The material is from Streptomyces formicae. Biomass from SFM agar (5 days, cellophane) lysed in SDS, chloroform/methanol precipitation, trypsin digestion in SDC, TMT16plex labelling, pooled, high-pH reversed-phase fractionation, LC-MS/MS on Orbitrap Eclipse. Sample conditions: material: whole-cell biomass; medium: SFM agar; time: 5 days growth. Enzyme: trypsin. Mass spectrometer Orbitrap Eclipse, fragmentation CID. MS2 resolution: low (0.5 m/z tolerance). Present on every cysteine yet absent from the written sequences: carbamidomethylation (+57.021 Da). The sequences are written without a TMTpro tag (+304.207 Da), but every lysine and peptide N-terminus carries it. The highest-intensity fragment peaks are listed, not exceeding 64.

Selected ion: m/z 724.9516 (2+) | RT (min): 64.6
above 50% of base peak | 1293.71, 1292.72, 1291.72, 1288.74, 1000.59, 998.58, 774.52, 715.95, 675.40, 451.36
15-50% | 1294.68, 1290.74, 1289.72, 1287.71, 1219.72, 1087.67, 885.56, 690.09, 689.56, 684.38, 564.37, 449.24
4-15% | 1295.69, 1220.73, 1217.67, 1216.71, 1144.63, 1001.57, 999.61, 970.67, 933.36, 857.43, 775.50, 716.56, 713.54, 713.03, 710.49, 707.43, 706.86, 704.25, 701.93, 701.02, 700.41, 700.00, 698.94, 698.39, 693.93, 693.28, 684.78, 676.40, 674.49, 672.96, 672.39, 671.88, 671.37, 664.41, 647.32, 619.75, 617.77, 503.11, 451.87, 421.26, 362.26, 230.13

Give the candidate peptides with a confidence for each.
{"GSPEPLLK": "near certain"}

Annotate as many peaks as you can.
b1: 362.26
a2: 421.26
b2: 449.24
y1: 451.36
y2: 564.37
a4: 647.32
b4: 675.40
b4 iso1: 676.40
p-H2O++: 715.95
y4: 774.52
y4 iso1: 775.50
b6 or y5-H2O: 885.56
a7: 970.67
b7: 998.58
b7 iso1: 999.61
y6: 1000.59
y6 iso1: 1001.57
y7: 1087.67

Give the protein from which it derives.
Oligopeptide transport ATP-binding protein OppF (KY5_5633, A0A291QG36), residues 18 to 25.

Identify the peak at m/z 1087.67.
The ion at m/z 1087.67 is y7, corresponding to the last 7 residues (SPEPLLK), charge 1+.

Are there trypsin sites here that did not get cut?
Zero.

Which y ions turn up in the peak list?
y1, y2, y4, y6 and y7.